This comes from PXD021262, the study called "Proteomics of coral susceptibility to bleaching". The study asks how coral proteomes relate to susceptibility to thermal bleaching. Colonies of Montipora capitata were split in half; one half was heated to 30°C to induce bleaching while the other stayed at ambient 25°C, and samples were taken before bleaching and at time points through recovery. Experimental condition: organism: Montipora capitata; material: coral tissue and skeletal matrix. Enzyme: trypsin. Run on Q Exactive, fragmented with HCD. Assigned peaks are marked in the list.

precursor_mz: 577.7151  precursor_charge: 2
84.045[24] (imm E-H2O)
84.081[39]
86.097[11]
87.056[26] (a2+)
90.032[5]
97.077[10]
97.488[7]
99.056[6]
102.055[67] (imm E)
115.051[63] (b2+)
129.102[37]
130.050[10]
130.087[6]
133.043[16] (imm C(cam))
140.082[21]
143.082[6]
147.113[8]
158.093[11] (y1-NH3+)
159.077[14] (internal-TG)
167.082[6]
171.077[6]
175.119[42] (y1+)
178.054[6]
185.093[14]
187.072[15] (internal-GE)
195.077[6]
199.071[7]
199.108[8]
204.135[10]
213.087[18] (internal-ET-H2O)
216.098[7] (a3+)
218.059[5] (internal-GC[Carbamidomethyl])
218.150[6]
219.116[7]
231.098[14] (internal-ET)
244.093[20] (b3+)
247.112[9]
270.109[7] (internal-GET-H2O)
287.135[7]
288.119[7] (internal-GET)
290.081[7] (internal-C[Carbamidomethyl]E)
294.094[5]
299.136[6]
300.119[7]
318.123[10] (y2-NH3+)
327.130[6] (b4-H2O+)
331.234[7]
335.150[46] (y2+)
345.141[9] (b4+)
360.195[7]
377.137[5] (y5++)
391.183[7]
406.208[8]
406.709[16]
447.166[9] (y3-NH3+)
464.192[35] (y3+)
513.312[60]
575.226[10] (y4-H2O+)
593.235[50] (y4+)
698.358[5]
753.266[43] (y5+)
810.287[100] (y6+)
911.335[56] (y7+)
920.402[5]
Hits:
  GGETGC[Carbamidomethyl]EEC[Carbamidomethyl]R, 0.99
Modified residues: carbamidomethylation on C6 and carbamidomethylation on C9
Molecular formula: C41H67N15O20S2
Mass error: +2.4 ppm
Measured neutral mass: 1153.416 Da
Order not fixed by the main ion series: none